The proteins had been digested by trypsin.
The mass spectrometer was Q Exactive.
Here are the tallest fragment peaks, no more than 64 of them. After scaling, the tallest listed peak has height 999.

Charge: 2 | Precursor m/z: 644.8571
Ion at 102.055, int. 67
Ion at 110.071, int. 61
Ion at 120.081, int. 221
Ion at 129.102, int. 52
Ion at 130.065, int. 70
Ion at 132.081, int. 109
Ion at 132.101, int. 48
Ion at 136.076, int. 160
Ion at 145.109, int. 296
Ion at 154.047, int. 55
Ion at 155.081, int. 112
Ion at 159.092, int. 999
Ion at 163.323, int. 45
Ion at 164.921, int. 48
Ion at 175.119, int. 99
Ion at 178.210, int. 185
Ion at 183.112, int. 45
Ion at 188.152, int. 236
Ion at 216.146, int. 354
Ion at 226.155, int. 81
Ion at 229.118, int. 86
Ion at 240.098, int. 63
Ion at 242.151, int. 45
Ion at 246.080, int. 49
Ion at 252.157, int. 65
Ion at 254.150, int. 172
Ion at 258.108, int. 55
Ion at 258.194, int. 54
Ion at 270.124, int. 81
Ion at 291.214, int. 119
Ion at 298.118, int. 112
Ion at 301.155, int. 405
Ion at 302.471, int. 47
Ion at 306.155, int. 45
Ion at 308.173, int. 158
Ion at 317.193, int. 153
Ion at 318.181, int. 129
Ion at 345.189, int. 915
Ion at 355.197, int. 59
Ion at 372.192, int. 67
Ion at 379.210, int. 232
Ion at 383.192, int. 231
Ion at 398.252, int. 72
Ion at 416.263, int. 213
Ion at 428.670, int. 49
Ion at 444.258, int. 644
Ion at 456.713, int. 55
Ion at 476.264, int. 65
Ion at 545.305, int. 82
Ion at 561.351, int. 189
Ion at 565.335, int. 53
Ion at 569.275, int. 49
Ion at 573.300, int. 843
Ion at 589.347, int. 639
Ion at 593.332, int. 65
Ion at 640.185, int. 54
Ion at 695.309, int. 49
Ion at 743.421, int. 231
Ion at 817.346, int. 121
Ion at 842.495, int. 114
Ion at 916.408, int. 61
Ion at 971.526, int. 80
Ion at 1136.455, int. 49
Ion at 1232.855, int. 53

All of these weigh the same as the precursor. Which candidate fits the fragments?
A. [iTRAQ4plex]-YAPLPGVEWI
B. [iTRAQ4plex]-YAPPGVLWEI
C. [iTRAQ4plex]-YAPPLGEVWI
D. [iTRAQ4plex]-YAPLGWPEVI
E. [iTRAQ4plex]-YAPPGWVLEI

[iTRAQ4plex]-YAPLPGVEWI (A). Per candidate, the matched b and y ions number 9 for A, 5 for B, 7 for C, 5 for D and 4 for E.

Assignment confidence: 99%
Matched peaks:
132.101 → y1
318.181 → y2
308.173 → b1
379.210 → b2
476.264 → b3
589.347 → b4
743.421 → b6
842.495 → b7
971.526 → b8
561.351 → a4
254.150 → int(PGV)
383.192 → int(PGVE)
569.275 → int(PGVEW)
593.332 → int(PLPGVE)
102.055 → immonium E
136.076 → immonium Y
159.092 → immonium W
145.109 → tag ion